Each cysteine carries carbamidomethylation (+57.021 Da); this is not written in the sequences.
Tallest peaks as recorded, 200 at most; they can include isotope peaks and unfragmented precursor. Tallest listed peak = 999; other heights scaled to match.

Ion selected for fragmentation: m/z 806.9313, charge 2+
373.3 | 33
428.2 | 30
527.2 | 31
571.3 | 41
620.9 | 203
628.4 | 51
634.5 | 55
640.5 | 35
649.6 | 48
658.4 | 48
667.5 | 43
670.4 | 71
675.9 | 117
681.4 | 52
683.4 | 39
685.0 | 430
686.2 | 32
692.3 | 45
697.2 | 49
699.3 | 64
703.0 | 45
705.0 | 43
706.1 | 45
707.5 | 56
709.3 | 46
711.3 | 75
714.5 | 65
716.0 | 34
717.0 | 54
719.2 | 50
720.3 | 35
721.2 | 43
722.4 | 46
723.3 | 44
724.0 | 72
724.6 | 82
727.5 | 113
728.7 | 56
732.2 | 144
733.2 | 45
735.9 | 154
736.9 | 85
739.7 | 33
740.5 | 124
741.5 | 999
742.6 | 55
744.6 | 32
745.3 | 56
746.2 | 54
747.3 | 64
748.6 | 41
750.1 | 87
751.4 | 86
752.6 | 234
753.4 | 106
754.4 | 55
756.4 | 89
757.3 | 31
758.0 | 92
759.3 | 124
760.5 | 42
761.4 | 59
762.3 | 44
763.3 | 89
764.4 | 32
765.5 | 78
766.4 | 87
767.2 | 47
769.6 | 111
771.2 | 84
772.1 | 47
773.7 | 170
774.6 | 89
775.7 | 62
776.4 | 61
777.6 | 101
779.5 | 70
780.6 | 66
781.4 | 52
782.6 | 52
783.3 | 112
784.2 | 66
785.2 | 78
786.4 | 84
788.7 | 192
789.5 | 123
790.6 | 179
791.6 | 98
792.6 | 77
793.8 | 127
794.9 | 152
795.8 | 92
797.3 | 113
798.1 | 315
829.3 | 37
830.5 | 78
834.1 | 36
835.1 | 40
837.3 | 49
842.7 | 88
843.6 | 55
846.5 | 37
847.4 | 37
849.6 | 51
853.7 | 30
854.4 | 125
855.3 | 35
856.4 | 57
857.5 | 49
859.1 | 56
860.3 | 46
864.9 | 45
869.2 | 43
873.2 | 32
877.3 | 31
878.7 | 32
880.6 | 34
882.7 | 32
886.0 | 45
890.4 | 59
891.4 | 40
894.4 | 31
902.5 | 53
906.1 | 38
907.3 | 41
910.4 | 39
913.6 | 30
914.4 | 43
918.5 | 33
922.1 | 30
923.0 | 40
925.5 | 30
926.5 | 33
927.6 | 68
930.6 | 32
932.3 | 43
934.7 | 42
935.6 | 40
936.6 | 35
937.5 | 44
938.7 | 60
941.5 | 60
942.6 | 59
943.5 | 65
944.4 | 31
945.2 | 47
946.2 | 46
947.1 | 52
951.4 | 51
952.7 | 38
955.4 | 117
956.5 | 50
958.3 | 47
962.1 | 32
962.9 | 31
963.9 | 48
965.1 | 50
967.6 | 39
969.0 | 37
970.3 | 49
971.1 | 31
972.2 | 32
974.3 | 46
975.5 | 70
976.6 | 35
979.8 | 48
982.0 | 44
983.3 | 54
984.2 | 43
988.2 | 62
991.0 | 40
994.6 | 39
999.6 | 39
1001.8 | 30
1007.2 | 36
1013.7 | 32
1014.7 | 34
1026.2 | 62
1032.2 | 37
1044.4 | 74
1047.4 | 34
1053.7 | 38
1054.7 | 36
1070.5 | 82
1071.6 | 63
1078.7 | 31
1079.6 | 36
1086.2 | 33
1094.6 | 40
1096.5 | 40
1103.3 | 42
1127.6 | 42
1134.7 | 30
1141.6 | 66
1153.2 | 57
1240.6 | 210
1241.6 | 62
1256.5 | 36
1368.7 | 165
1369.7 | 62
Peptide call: AGDIANQLATDAVQIL [99%]
PTMs: none; Chemical formula: C69H117N19O25; Error: +0.8 ppm; Explained intensity: 15%; Bonds covered: 9 of 15; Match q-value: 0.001; Taxon: Homo sapiens; Precursor neutral mass: 1611.848 Da; Residues the ladder does not order: A1-A5, N6-Q7
Labelled peaks:
y3: 373.3
y6: 658.4
y7: 759.3
y9: 943.5
b5: 428.2
b7: 670.4
b8: 783.3
b9: 854.4
b10: 955.4
b11: 1070.5
b12: 1141.6
b13: 1240.6
b14: 1368.7
y9-H2O: 925.5
b8-NH3: 766.4
precursor-H2O 2+: 798.1
y7 iso1: 760.5
b8-NH3 iso1: 767.2
b8 iso1: 784.2
b9 iso1: 855.3
y9 iso1: 944.4
b10 iso1: 956.5
b13 iso1: 1241.6

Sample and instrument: In terms of species, the sample is from Homo sapiens. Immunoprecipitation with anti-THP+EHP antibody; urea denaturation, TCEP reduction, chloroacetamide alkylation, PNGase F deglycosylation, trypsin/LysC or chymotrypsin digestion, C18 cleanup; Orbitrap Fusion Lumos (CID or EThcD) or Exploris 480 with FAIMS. The sample: method: Orbitrap Fusion Lumos, chymotrypsin digest, CID. The digest was prepared with chymotrypsin. Fragmentation was done with CID. Fragment m/z values are accurate only to about 0.5.